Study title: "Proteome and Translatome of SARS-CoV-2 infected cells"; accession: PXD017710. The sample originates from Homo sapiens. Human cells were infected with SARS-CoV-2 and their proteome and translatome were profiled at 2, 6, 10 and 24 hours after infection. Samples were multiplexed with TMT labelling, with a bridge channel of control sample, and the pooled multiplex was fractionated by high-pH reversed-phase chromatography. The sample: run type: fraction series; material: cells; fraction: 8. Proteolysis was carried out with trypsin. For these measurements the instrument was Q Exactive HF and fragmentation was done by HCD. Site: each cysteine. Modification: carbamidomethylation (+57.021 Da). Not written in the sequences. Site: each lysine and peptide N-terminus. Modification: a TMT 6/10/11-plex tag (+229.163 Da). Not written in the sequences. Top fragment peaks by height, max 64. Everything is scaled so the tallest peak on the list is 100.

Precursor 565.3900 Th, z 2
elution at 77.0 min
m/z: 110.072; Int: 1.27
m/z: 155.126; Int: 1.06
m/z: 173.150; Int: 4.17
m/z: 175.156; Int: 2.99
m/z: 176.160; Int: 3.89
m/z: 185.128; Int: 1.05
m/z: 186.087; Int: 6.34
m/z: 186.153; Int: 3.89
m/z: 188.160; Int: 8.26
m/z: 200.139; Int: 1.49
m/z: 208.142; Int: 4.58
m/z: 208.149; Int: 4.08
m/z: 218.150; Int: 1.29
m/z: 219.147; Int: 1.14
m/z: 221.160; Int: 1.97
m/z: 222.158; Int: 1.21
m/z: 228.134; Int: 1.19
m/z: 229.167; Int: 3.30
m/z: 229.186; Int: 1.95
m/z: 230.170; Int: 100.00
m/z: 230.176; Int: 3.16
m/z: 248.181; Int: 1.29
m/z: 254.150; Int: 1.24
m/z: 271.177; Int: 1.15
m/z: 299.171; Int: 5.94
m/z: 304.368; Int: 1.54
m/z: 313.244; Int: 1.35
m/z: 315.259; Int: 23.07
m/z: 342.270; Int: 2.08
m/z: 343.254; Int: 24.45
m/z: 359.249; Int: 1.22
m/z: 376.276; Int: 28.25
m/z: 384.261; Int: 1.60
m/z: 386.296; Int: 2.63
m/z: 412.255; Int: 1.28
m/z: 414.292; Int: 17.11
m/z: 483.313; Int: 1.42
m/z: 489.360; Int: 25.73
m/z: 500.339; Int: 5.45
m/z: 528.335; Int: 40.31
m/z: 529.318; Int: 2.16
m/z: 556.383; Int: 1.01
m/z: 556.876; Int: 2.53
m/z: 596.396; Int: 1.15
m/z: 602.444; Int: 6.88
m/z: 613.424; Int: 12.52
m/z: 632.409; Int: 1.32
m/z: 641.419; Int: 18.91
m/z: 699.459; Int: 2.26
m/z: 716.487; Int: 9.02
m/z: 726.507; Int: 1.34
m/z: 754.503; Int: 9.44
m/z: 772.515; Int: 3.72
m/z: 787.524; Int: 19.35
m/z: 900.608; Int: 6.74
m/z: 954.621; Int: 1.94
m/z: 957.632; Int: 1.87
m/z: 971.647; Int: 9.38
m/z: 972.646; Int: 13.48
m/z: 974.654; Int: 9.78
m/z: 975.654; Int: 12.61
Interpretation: AIGGIIK, probability 65%
Assigned peaks: IGG internal = 228.134 | whole tag = 230.170 | y1-NH3 = 359.249 | y1 = 376.276 | a2 = 386.296 | b2 = 414.292 | y2 = 489.360 | a4 = 500.339 | b4 = 528.335 | p-H2O^2 = 556.383 | p-NH3^2 = 556.876 | y3 = 602.444 | a5 = 613.424 | b5 = 641.419 | y5-NH3 = 699.459 | y5 = 716.487 | a6 = 726.507 | b6 = 754.503